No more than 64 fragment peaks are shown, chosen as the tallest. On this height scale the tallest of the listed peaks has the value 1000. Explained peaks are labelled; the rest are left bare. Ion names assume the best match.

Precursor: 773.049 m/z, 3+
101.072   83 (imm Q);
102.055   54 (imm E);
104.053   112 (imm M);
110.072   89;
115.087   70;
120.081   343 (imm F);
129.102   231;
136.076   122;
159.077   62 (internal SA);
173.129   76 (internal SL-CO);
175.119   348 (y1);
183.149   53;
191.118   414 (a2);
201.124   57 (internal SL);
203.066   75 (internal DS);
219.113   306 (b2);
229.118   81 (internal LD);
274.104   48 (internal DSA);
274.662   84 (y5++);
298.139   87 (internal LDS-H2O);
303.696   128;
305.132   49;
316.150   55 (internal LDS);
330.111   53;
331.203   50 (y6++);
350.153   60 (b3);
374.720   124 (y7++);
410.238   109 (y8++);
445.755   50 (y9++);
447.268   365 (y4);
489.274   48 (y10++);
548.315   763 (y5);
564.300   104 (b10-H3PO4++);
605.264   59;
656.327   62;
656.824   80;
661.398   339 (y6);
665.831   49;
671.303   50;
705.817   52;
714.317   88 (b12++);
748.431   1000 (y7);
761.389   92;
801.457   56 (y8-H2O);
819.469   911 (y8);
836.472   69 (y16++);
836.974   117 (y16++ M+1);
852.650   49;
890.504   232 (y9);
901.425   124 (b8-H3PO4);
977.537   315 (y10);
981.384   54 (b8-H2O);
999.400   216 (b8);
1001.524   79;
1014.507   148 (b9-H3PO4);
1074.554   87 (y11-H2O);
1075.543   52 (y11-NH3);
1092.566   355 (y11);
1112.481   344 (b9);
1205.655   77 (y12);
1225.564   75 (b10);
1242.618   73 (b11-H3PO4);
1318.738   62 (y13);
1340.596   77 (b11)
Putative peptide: AFMES(ph)PKQILDSAASLTGSKR (99%)
PTMs: phosphorylation on S5
Intensity explained: 87%
Bond coverage: 14 of 20
Protein match: Proliferation marker protein Ki-67 (MKI67, P46013)
Position in protein: 1675-1695
Neutral mass: 2316.125 Da

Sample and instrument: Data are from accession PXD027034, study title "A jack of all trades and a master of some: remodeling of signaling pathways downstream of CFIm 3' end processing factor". Organism of origin: Homo sapiens. Experimental condition: material: cultured cells (cell line). Data were collected on Q Exactive HF.